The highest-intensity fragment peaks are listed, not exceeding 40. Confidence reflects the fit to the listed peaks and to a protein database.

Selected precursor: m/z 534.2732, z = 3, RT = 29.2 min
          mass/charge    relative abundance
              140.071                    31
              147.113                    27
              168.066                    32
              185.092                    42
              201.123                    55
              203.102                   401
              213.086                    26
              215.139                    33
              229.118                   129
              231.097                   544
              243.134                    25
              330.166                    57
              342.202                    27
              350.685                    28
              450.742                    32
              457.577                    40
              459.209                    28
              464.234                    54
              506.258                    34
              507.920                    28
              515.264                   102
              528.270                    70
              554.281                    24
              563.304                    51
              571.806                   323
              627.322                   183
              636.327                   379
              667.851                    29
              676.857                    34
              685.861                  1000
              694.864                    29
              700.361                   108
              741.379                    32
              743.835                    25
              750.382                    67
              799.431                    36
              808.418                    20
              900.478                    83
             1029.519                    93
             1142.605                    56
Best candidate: TEVEIETVHVSTEK - very strong, 99%
PTMs: none; Formula: C68H113N17O27; Calculated mass: 1599.7992 Da; Precursor mass error: -0.9 ppm; Matched intensity: 95%; Precursor neutral mass: 1599.798 Da
Fragment matches: 147.113 y1; 201.123 int TV; 203.102 a2; 213.086 b2-H2O; 215.139 int EI-CO; 229.118 int EV; 231.097 b2; 243.134 int EI; 330.166 b3; 342.202 int VEI; 350.685 y6++; 450.742 y8++; 457.577 y12+++; 459.209 b4; 464.234 y4; 506.258 y9-H2O++; 515.264 y9++; 528.270 precursor-H2O+++; 554.281 b5-H2O; 563.304 y5; 571.806 y10++; 627.322 y11-H2O++; 636.327 y11++; 676.857 y12-H2O++; 685.861 y12++; 700.361 y6; 741.379 y13-H2O++; 750.382 y13++; 799.431 y7; 900.478 y8; 1029.519 y9; 1142.605 y10

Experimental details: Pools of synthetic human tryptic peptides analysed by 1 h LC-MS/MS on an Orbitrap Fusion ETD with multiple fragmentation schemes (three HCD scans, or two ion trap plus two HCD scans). Recorded for this sample: run type: standard. Fragmentation type: HCD. Source: synthetic peptides.